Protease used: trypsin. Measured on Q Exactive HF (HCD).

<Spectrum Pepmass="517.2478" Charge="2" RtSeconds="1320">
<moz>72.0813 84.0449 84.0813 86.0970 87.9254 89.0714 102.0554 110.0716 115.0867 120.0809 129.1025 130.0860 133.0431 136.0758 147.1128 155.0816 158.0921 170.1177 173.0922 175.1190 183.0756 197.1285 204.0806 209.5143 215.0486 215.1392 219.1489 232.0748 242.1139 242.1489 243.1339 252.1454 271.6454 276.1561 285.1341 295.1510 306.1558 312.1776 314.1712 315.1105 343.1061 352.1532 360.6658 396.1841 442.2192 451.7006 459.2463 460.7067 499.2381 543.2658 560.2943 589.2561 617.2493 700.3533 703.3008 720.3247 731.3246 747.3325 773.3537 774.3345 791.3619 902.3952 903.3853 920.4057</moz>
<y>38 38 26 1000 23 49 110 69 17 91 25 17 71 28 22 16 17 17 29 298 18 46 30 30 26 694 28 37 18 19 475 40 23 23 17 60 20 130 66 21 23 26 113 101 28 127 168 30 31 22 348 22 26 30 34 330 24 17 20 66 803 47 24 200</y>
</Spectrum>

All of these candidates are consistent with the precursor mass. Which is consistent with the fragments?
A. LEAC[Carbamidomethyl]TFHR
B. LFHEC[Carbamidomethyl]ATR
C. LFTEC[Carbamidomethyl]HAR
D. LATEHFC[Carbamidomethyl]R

Answer: A

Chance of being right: 99%
Marked peaks: 175.1190 = y1, 312.1776 = y2, 459.2463 = y3, 560.2943 = y4, 720.3247 = y5, 360.6658 = y5++, 791.3619 = y6, 396.1841 = y6++, 920.4057 = y7, 460.7067 = y7++, 243.1339 = b2, 314.1712 = b3, 158.0921 = y1-NH3, 295.1510 = y2-NH3, 442.2192 = y3-NH3, 543.2658 = y4-NH3, 271.6454 = y4-H2O++, 703.3008 = y5-NH3, 352.1532 = y5-NH3++, 773.3537 = y6-H2O, 774.3345 = y6-NH3, 902.3952 = y7-H2O, 903.3853 = y7-NH3, 451.7006 = y7-H2O++, 215.1392 = a2, 204.0806 = int. AC[Carbamidomethyl]-CO, 232.0748 = int. AC[Carbamidomethyl], 285.1341 = int. FH, 84.0449 = immonium E-H2O, 86.0970 = immonium L/I, 102.0554 = immonium E, 110.0716 = immonium H, 120.0809 = immonium F, 133.0431 = immonium C(cam)